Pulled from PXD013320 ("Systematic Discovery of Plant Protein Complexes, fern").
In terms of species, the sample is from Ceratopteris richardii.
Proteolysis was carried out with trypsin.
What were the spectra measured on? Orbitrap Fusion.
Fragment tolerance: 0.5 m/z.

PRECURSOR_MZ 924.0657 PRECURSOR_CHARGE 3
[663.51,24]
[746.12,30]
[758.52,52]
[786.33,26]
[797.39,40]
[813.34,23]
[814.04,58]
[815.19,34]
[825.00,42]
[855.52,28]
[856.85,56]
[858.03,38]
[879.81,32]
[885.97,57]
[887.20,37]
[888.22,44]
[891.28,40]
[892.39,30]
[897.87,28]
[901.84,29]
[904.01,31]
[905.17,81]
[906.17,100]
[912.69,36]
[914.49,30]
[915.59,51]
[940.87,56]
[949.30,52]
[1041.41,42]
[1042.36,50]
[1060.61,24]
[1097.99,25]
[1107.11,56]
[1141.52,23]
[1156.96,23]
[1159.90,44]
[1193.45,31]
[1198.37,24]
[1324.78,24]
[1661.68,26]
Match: DVDEVESVDASIDDGETDNGAAQSGFK - 90%
PTMs: none | Monoisotopic mass: 2769.1737 Da | Explained intensity: 23% | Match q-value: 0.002 | From protein: RRM domain-containing protein (KP509_20G084200, A0A8T2SJ09) | Precursor neutral mass: 2769.175 Da
Peaks accounted for: 856.85 = y17++, 1107.11 = y22++, 949.30 = y19++, 1042.36 = y21++, 1041.41 = b10-H2O, 855.52 = b8-H2O, 1097.99 = y22-H2O++, 813.34 = y16++, 1156.96 = y23++